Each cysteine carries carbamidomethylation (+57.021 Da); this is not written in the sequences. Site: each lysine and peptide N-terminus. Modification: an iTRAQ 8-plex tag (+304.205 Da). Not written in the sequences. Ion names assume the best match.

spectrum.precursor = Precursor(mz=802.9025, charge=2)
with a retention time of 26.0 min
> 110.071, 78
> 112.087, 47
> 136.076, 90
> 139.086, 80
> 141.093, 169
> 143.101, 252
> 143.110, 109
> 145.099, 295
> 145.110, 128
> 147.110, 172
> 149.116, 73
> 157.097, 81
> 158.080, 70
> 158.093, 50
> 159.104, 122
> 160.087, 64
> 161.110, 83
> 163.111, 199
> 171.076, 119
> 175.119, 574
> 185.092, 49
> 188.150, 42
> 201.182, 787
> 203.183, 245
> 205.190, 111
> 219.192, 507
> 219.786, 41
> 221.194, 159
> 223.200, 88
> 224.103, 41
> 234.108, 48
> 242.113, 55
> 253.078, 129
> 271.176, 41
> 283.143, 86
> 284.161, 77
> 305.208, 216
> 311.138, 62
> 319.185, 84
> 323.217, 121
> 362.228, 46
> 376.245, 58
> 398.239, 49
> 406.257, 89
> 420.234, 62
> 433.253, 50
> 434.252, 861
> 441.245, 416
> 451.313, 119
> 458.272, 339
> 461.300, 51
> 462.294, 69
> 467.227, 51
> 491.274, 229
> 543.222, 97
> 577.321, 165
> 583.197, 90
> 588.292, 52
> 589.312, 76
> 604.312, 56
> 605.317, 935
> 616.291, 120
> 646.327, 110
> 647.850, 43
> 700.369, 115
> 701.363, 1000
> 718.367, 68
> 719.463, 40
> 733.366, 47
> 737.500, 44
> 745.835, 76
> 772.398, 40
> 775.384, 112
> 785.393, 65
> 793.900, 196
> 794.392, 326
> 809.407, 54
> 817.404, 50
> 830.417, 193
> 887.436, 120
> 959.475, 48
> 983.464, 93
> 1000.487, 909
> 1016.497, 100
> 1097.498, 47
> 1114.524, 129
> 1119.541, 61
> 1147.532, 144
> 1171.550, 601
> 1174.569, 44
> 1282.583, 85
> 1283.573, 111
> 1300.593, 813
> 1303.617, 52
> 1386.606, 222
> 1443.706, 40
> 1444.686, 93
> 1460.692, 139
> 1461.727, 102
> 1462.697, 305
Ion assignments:
mz,ion
175.119,y1 +R
458.272,y4 +P[Oxidation]GL
589.312,y5 +M
646.327,y6 +G
733.366,y7 +S
830.417,y8 +P
887.436,y9 +G
1000.487,y10 +P[Oxidation]
1114.524,y11 +N
1171.550,y12 +G
434.252,b1 +E
491.274,b2 +G
605.317,b3 +N
718.367,b4 +P[Oxidation]
775.384,b5 +G
959.475,b7 +PS
1016.497,b8 +G
1147.532,b9 +M
158.093,y1-NH3
271.176,y2-NH3
441.245,y4-NH3
983.464,y10-NH3
1097.498,y11-NH3
588.292,b3-NH3
1300.593,b11-NH3
406.257,a1
577.321,a3
1119.541,a9
793.900,precursor-H2O(2+)
794.392,precursor-NH3(2+)
157.097,internal-PS-CO
171.076,internal-P[Oxidation]G
185.092,internal-PS
224.103,internal-GPS-H2O
242.113,internal-GPS
284.161,internal-P[Oxidation]GL
543.222,internal-P[Oxidation]GPSGM
112.087,immonium R-NH3
Rank 1: EGNP[Oxidation]GPSGMP[Oxidation]GLR [0.75]
Measured neutral mass: 1603.790 Da

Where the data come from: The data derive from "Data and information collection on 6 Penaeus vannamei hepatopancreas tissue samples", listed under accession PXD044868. This sample is of Penaeus vannamei origin. The sample: material: hepatopancreas; treatment: white spot syndrome virus infection; time: 12 h post infection. For digestion, trypsin was used. Instrument: Q Exactive HF.